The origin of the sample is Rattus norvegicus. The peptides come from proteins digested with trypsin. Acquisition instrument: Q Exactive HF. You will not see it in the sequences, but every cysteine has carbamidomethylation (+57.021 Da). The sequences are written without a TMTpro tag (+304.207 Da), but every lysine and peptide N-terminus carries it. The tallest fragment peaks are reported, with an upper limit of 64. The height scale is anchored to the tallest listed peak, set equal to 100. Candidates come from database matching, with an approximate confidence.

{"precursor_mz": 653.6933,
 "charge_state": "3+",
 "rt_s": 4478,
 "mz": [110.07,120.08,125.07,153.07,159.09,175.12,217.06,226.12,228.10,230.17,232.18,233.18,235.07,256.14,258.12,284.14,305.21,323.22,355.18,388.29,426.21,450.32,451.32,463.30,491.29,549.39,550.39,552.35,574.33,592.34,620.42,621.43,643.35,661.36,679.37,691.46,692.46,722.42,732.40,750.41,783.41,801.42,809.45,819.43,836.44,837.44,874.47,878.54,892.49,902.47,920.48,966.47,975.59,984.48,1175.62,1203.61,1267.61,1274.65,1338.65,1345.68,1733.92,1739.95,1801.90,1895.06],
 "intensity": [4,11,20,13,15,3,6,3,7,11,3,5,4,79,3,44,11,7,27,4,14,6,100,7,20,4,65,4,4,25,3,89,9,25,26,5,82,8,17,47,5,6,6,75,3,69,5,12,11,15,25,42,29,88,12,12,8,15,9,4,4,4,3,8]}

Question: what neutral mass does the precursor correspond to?
1958.058 Da, which is the difference m/z − 1.00728 multiplied by 3.

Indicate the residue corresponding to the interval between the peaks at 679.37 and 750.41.
Subtraction gives 71.04, which matches the residue mass of alanine (A) (71.04).

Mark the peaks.
y1 +K 451.32, y2 +V 550.39, y3 +A 621.43, y4 +A 692.46, y5 +W 878.54, y6 +P 975.59, b1 +W 491.29, b2 +T 592.34, b3 +S 679.37, b4 +A 750.41, b5 +S 837.44, b6 +M[+15.9949] 984.48, b8 +PW 1267.61, b9 +A 1338.65, b2-H2O 574.33, b3-H2O 661.36, b4-H2O 732.40, b5-H2O 819.43, b6-CH4SO 920.48, b6-H2O 966.47, b8-CH4SO 1203.61, b9-CH4SO 1274.65, b10-CH4SO 1345.68, a1 463.30, a4 722.42, a5 809.45, int SM[+15.9949]-H2O 217.06, int SM[+15.9949] 235.07, int PW-CO 256.14, int WA 258.12, int PW 284.14, int PWA 355.18, int PWAA 426.21, immonium W 159.09, cleaved tag 305.21

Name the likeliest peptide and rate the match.
WTSASM[+15.9949]PWAAVK [almost certain, 99%]

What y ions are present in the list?
y1, y2, y3, y4, y5 and y6.

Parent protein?
Isoaspartyl peptidase/L-asparaginase (Asrgl1, Q8VI04), residues 301 to 312.

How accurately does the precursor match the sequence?
The theoretical m/z is 653.6933, which gives an error of 0.0 ppm.